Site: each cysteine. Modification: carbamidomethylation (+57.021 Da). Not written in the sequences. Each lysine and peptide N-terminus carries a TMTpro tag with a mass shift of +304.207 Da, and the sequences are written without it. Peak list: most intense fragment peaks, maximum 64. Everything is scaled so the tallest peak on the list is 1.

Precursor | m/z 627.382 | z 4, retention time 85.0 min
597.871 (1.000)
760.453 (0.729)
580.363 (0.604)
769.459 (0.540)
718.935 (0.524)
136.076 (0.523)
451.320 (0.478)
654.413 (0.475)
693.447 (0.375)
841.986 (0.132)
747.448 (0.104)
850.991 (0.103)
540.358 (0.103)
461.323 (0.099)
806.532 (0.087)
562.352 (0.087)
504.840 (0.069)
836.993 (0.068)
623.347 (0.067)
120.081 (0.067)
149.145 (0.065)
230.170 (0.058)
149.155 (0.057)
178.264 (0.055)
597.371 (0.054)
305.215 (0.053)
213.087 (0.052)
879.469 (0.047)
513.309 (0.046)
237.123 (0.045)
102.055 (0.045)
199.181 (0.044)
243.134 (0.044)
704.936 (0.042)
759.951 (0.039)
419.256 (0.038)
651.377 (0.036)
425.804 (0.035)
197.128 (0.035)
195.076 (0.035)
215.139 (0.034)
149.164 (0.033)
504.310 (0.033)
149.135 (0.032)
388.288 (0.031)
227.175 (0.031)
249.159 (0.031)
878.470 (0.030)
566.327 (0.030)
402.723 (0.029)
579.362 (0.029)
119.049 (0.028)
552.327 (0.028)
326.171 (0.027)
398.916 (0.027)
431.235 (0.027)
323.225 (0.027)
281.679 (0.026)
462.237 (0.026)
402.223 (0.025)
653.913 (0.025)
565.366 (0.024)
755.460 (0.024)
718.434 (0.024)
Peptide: KLASADIETYLLEK, probability 99%
Chemical formula: C96[13C]21H195N19[15N]6O33
Cleavages seen: 12 of 13
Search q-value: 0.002
Measured neutral mass: 2505.499 Da
Peptide ends: one end was not made by the enzyme
Order not shown by the fragments: K1-L2
Fragment matches:
- y1, 451.320
- y2, 580.363
- y3, 693.447
- y4, 806.532
- b2²⁺, 425.804
- b3²⁺, 461.323
- b4²⁺, 504.840
- b5²⁺, 540.358
- b6²⁺, 597.871
- b7²⁺, 654.413
- b8²⁺, 718.935
- b9²⁺, 769.459
- b10²⁺, 850.991
- y2-H2O, 562.352
- y2-H2O²⁺, 281.679
- b9-H2O²⁺, 760.453
- b10-H2O²⁺, 841.986
- int(LL-CO), 199.181
- int(IE-CO), 215.139
- int(LL), 227.175
- int(IE), 243.134
- E immonium, 102.055
- Y immonium, 136.076
- whole tag, 305.215

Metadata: Taxonomy: Mus musculus. Protease used: trypsin. For these measurements the instrument was Orbitrap Fusion Lumos and fragmentation was done by HCD.